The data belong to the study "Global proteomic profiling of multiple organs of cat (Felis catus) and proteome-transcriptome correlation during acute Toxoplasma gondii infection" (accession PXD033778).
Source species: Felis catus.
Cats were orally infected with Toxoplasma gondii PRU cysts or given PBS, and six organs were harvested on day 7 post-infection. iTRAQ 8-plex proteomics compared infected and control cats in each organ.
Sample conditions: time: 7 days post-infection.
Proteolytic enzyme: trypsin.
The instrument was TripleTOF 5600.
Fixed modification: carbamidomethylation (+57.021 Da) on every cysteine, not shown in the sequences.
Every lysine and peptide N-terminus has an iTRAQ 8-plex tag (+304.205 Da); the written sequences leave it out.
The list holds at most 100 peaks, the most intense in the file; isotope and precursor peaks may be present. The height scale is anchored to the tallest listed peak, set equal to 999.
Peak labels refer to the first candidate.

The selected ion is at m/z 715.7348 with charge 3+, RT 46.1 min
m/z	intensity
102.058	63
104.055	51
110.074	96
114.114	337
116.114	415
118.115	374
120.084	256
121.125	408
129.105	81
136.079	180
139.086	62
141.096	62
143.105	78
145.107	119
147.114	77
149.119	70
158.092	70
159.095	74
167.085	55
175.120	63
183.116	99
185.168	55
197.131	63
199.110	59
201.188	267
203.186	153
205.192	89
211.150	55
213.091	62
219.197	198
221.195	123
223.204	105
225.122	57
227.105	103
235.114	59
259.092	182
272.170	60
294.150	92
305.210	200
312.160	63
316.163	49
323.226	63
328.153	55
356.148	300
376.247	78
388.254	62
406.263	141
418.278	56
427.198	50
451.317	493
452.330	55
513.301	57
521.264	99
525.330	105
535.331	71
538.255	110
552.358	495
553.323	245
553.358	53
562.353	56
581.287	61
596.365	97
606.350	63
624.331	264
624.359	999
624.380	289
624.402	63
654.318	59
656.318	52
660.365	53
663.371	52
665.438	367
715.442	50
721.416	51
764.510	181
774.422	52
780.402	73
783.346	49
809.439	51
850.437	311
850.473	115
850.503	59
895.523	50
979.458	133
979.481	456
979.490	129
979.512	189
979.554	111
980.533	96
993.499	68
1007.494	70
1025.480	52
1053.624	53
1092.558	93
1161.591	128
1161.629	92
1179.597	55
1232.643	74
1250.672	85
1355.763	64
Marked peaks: [(104.055, "immonium M"), (114.114, "reporter"), (116.114, "reporter"), (118.115, "reporter"), (305.210, "cleaved tag"), (316.163, "internal FAP"), (406.263, "b1+"), (451.317, "y1+"), (525.330, "a2+"), (535.331, "y2-NH3+"), (552.358, "y2+"), (553.323, "b2+"), (553.358, "y2+ 13C"), (596.365, "a3+"), (606.350, "b3-H2O+"), (624.359, "b3+"), (665.438, "y3+"), (721.416, "b4+"), (764.510, "y4+"), (850.473, "b5+"), (979.512, "b6+"), (1053.624, "y7+"), (1161.591, "b8-H2O+"), (1179.597, "b8+"), (1232.643, "b9-H2O+"), (1250.672, "b9+")]
Peptide call: TFAPEEISAMVLTK
Chance of being right: 99%
Lower-ranked matches: none
Modified residues: only the fixed ones | Formula: C83[13C]14H161N21[15N]2O28S | Calculated monoisotopic mass: 2144.2013 Da | Intensity explained: 41% | Bond coverage: 13 of 13 | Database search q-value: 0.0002 | Protein match: 78 kDa glucose-regulated protein (HSPA5, A0ABI7ZXH2) | Species: Felis catus | Neutral mass: 2144.183 Da